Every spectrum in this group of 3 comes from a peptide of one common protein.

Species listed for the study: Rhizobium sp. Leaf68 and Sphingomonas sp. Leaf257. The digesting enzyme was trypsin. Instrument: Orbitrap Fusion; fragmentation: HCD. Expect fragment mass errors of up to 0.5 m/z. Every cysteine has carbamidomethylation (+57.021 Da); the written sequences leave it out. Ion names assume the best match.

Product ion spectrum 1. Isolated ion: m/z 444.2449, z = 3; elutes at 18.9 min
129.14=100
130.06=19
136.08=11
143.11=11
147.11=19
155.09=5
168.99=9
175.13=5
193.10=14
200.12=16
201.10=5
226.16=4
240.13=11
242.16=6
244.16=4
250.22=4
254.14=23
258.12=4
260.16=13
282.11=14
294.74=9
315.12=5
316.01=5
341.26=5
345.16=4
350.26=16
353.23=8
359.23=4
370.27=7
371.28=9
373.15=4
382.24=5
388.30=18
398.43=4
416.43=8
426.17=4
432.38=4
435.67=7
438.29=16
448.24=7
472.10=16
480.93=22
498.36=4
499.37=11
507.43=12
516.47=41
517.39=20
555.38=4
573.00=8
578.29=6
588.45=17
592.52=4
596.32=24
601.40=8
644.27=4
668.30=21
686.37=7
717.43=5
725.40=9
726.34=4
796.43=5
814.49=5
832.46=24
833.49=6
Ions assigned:
147.11  y1+ +K
260.16  y2+ +I
388.30  y3+ +K
517.39  y4+ +E
588.45  y5+ +A
294.74  y5++
717.43  y6+ +E
359.23  y6++
240.13  y6+++
832.46  y7+ +D
480.93  y8++ +K
516.47  y9++ +A
573.00  y10++ +I
601.40  y11++ +G
129.14  y1-H2O+
370.27  y3-H2O+
350.26  y6-H2O++
507.43  y9-H2O++
282.11  b3-H2O+
353.23  b4-H2O+
596.32  b6-H2O+
725.40  b7-H2O+
796.43  b8-H2O+
371.28  b4+ or y3-NH3+
499.37  b5+ or y4-H2O+
438.29  parent-H2O+++
833.49  y7+ M+1
Rank 1: EGIAKDEAEKIK
Confidence: 99%

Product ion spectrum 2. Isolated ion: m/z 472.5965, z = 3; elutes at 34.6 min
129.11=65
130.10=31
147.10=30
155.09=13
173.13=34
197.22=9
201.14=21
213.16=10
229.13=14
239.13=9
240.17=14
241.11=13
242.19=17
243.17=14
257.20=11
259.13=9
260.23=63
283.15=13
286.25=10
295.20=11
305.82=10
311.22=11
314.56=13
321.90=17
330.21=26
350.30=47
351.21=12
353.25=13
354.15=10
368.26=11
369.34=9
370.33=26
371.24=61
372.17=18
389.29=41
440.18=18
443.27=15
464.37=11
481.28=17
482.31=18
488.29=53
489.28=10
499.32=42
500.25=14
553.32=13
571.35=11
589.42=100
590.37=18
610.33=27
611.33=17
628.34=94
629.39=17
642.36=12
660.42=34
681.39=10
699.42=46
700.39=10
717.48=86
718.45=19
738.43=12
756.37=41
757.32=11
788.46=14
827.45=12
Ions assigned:
147.10  y1+ +K
260.23  y2+ +L
389.29  y3+ +E
488.29  y4+ +V
589.42  y5+ +T
295.20  y5++
660.42  y6+ +A
717.48  y7+ +G
788.46  y8+ +A
257.20  b2+ +KQ
499.32  b4+ +LE
628.34  b5+ +E
699.42  b6+ +A
350.30  b6++
756.37  b7+ +G
827.45  b8+ +A
242.19  y2-H2O+
240.17  b2-NH3+
353.25  b3-NH3+
481.28  b4-H2O+
482.31  b4-NH3+
610.33  b5-H2O+
681.39  b6-H2O+
738.43  b7-H2O+
129.11  y1-H2O+ or b2++
571.35  y5-H2O+ or y11-H2O++
489.28  y4+ M+1
500.25  b4+ M+1
590.37  y5+ M+1
629.39  b5+ M+1
700.39  b6+ M+1
718.45  y7+ M+1
757.32  b7+ M+1
Rank 1: KQLEEAGATVELK
Confidence: 99%

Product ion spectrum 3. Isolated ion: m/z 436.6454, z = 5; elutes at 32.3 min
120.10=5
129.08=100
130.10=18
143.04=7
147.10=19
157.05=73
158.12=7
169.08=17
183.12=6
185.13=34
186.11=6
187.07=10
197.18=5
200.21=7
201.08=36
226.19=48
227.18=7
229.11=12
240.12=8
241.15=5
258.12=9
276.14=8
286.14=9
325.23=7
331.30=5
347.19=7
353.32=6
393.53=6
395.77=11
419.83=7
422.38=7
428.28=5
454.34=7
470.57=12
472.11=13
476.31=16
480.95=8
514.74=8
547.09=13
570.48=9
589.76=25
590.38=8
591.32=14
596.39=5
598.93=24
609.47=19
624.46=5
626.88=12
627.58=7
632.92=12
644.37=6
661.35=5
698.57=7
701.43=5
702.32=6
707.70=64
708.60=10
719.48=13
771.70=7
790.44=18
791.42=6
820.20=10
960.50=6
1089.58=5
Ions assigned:
147.10  y1+ +K
276.14  y2+ +E
347.19  y3+ +A
476.31  y4+ +E
591.32  y5+ +D
719.48  y6+ +K
790.44  y7+ +A
395.77  y7++
960.50  y9+ +GI
480.95  y9++
1089.58  y10+ +E
609.47  y11++ +K
707.70  y13++ +PV
771.70  y14++ +K
514.74  y14+++
820.20  y15++ +P
547.09  y15+++
589.76  y17+++ +GA
632.92  y18+++ +E
185.13  b2+ +AL
129.08  y1-H2O+
258.12  y2-H2O+
701.43  y6-H2O+
702.32  y6-NH3+
157.05  a2+
791.42  y7+ M+1
Rank 1: ALVEGAPKPVKEGIAKDEAEK
Confidence: 99%

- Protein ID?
  Large ribosomal subunit protein bL12 (rplL, A0A147J0E5, Sphingomonas sanguinis).

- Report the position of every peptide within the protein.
  ALVEGAPKPVKEGIAKDEAEK (89-109), EGIAKDEAEKIK (100-111), KQLEEAGATVELK (112-124).

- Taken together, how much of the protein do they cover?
  29% of the sequence (36 out of 124 residues).